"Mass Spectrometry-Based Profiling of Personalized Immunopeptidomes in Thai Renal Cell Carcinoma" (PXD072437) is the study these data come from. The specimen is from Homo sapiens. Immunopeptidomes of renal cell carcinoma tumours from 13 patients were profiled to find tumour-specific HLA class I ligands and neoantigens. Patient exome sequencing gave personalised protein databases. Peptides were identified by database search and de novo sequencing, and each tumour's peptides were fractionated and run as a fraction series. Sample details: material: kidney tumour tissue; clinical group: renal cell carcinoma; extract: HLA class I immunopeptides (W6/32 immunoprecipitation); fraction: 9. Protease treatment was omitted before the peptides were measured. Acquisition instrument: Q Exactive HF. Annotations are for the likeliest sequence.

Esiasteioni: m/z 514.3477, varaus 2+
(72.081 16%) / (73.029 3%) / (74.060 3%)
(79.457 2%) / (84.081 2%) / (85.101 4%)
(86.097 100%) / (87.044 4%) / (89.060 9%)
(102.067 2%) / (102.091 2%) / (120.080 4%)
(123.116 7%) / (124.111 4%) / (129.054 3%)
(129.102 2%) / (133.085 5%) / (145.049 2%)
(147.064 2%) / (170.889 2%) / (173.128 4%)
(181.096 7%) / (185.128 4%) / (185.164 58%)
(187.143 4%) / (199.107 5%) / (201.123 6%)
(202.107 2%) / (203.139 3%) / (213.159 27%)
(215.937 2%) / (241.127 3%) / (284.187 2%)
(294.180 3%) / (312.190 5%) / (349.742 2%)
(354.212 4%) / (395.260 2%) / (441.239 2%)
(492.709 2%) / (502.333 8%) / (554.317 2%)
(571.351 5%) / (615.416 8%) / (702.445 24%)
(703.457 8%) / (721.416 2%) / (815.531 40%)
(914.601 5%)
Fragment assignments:
86.097 → imm L/I
185.164 → a2
815.531 → y7
213.159 → b2
702.445 → y6
72.081 → imm V
502.333 → y4
615.416 → y5
201.123 → int(LS)
914.601 → y8
173.128 → int(LS-CO)
74.060 → imm T
395.260 → b4-H2O
Sequence: IVLSITRLI - 99%
Intensity explained: 71% | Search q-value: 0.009 | From protein: Tuberin (TSC2, P49815) | Protein positions: 338-346 | Neutral mass: 1026.681 Da | Order taken from the database: T6-I9